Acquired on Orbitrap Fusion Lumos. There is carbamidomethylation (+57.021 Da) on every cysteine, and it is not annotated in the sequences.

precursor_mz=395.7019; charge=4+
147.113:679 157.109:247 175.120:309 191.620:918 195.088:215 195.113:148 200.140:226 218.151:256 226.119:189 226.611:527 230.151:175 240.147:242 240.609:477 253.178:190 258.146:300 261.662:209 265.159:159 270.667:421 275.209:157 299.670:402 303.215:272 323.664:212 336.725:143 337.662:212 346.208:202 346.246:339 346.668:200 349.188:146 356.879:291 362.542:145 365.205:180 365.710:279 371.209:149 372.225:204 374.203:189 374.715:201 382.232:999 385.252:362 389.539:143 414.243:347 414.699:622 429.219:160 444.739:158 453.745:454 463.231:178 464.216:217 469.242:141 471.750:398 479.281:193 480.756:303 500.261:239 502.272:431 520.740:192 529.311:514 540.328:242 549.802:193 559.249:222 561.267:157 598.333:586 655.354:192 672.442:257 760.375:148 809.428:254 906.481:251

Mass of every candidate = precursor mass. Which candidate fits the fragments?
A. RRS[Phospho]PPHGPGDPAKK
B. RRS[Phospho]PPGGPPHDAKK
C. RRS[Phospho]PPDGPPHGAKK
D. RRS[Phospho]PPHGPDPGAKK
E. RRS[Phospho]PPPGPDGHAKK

E, which is RRS[Phospho]PPPGPDGHAKK.

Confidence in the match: 0.99
Matched peaks: 147.11 y1 | 157.11 b2^2 | 191.62 b3-H3PO4^2 | 195.09 internal GH | 195.11 internal PP | 200.14 internal AK | 240.15 b4-H3PO4^2 | 240.61 b3^2 | 270.67 y5^2 | 275.21 y2 | 337.66 b5^2 | 346.25 y3 | 349.19 internal PPPG | 365.71 b7-H3PO4^2 | 371.21 p-H3PO4^4 | 382.23 b3-H3PO4 | 414.70 b7^2 | 444.74 y9-H2O^2 | 453.75 y9^2 | 464.22 internal PPGPD | 471.75 b9-H3PO4^2 | 479.28 b4-H3PO4 | 500.26 b10-H3PO4^2 | 502.27 y10^2 | 520.74 b9^2 | 540.33 y5 | 559.25 b4-H2O | 561.27 internal PPPGPD | 655.35 y6 | 809.43 y8 | 906.48 y9